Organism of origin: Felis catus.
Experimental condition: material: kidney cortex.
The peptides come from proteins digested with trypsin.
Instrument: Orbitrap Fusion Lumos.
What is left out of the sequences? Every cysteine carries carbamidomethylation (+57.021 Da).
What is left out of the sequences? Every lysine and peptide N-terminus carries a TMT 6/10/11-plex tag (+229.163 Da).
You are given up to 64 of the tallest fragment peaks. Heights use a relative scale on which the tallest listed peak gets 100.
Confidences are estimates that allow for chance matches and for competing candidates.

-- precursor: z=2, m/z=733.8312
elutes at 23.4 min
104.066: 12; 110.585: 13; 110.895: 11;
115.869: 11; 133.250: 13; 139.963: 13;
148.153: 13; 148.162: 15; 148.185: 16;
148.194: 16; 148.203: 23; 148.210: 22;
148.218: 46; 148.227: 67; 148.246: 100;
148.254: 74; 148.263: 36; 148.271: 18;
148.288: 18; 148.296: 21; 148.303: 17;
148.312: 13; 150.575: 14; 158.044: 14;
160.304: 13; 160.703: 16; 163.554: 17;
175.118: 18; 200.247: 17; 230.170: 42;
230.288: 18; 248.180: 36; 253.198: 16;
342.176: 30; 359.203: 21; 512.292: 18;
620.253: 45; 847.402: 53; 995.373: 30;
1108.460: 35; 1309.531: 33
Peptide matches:
1. CDDQSCIPSR (0.90)
PTMs: only the fixed ones
Theoretical neutral mass: 1465.6493 Da
Error: -1.0 ppm
Explained intensity: 25%
Protein match: EGF-like domain-containing protein (LRP2, A0ABI8A380)
Position in protein: 3764-3773
Organism: Felis catus
Neutral mass: 1465.648 Da
Peak annotations:
104.066: 12 [?]; 110.585: 13 [?]; 110.895: 11 [?];
115.869: 11 [?]; 133.250: 13 [?]; 139.963: 13 [?];
148.153: 13 [?]; 148.162: 15 [?]; 148.185: 16 [?];
148.194: 16 [?]; 148.203: 23 [?]; 148.210: 22 [?];
148.218: 46 [?]; 148.227: 67 [?]; 148.246: 100 [?];
148.254: 74 [?]; 148.263: 36 [?]; 148.271: 18 [?];
148.288: 18 [?]; 148.296: 21 [?]; 148.303: 17 [?];
148.312: 13 [?]; 150.575: 14 [?]; 158.044: 14 [?];
160.304: 13 [?]; 160.703: 16 [?]; 163.554: 17 [?];
175.118: 18 [y1]; 200.247: 17 [?]; 230.170: 42 [whole tag];
230.288: 18 [?]; 248.180: 36 [?]; 253.198: 16 [?];
342.176: 30 [y3-17]; 359.203: 21 [y3]; 512.292: 18 [?];
620.253: 45 [b3]; 847.402: 53 [y7]; 995.373: 30 [b6];
1108.460: 35 [b7]; 1309.531: 33 [?]